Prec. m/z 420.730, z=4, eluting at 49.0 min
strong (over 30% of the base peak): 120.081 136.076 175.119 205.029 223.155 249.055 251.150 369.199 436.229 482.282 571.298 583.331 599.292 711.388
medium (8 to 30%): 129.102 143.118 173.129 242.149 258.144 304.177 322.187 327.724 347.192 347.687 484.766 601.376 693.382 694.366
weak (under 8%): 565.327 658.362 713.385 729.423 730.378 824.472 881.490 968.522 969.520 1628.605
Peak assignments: 175.12 is y1, 369.20 is y3, 482.28 is y4, 583.33 is y5, 711.39 is y6, 824.47 is y7, 881.49 is y8, 968.52 is y9, 484.77 is y9^2, 251.15 is b2, 322.19 is b3, 436.23 is b4, 599.29 is b5, 969.52 is b9, 693.38 is y6-18, 347.19 is y6-18^2, 304.18 is b3-18, 694.37 is b6-18, 347.69 is b6-18^2, 223.16 is a2, 571.30 is a5, 242.15 is int(IQ), 258.14 is int(ISG), 136.08 is immonium Y
Candidate: HIANYISGIQTIGHR
Probability correct: 99%
Competing matches: n/a
Monoisotopic mass: 1678.8903 Da
Bond coverage: 12 of 14
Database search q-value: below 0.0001
Protein: Splicing factor 3B subunit 3 (Sf3b3, Q921M3)
Position in protein: 985-999
Neutral mass: 1678.891 Da

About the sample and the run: This sample is of Mus musculus origin. Conditions of this sample: material: nuclear extract; extract: GFP-trap immunoprecipitate. Protease for the digest: trypsin. MS instrument: Q Exactive HF-X | fragmentation: HCD.